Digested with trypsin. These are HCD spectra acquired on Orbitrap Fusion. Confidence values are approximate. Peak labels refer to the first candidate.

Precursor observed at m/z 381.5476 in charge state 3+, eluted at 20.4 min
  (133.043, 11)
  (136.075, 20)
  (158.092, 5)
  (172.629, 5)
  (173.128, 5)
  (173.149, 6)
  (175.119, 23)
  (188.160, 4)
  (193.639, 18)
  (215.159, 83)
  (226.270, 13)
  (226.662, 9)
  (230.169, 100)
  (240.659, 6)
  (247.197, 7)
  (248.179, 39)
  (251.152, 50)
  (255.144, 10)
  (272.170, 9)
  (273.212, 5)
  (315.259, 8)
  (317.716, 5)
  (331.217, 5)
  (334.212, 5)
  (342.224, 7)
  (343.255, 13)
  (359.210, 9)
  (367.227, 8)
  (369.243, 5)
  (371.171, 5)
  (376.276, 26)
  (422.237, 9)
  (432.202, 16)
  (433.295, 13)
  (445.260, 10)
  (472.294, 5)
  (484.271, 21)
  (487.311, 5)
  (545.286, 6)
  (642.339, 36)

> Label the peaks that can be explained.
175.119 = y1, 272.170 = y2, 432.202 = y3, 545.286 = y4, 642.339 = y5, 193.639 = b1++, 251.152 = b2++, 158.092 = y1-NH3, 255.144 = y2-NH3, 484.271 = b2-NH3, 133.043 = immonium C(cam), 230.169 = tag ion

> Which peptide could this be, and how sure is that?
(tmt)-RDPLC(cam)PR
Probability correct: 0.99

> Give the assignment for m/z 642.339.
The annotation at m/z 642.339 is y5, which stands for the last 5 residues (PLCPR), charge 1+.